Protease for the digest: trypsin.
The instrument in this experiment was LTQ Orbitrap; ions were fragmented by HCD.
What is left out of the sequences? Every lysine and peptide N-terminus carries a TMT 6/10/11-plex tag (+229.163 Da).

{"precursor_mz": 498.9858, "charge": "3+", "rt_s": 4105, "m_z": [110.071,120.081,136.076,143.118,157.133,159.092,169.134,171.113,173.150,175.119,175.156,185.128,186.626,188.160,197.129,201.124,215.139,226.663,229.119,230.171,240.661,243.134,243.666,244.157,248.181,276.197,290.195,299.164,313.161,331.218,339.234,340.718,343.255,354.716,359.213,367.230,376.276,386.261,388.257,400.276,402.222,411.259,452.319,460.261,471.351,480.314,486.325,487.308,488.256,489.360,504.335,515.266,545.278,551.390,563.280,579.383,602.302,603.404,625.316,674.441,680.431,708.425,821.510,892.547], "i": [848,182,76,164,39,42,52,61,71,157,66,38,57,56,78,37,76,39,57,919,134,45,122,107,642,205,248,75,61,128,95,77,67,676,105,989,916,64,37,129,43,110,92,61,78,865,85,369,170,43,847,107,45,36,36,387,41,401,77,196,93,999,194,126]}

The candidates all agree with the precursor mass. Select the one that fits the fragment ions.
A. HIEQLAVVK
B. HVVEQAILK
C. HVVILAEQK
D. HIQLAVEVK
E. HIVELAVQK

Best fit: E
Number of matched b and y ions: 4 for A, 3 for B, 3 for C, 4 for D and 14 for E.

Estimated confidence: 99%
Labelled peaks:
b(4): 708.425
b(1): 367.230
intact tag: 230.171
y(1): 376.276
b(2): 480.314
immonium H: 110.071
y(2): 504.335
b(4)++: 354.716
y(3): 603.404
b(3): 579.383
y(2)-NH3: 487.308
b(3)++: 290.195
y(4): 674.441
b(5): 821.510
int. AV-CO: 143.118
b(2)++: 240.661
b(6): 892.547
b(5)++: 411.259
y(2)-NH3++: 244.157
a(1): 339.234
a(4): 680.431
a(2): 452.319
y(2)-H2O: 486.325
int. EL-CO: 215.139
int. AV: 171.113
int. VE: 229.119
int. EL: 243.134
int. LA-CO: 157.133
int. LA: 185.128
int. VE-CO: 201.124
a(3): 551.390